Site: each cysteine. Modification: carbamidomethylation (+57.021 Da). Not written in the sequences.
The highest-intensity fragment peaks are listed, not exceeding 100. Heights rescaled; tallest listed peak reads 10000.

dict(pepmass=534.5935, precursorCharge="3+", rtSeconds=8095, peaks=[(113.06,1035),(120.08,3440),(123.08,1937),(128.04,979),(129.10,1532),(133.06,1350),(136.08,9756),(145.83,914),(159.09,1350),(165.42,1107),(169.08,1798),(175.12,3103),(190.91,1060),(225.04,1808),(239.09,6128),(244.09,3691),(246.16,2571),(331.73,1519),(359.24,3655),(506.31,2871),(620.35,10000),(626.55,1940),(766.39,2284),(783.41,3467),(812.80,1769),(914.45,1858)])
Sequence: DQLTTEMYNFIAR
Reliability: very high
Mass error: +2.0 ppm | Bonds covered: 8 of 12 | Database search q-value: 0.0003 | Measured neutral mass: 1600.759 Da
Identified fragments:
- imm(F), 120.08
- imm(Y), 136.08
- y1, 175.12
- b2, 244.09
- y2, 246.16
- y3, 359.24
- y4, 506.31
- y5, 620.35
- y6-NH3, 766.39
- y6, 783.41
- y7, 914.45

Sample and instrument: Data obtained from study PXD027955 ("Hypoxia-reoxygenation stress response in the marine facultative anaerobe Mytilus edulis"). Organism: Mytilus edulis. Experimental condition: material: digestive gland mitochondria; extract: phosphoprotein enrichment; treatment: hypoxia-reoxygenation (10 min anoxia, 15 min reoxygenation). Proteins were digested with trypsin. Mass spectrometer: Q Exactive.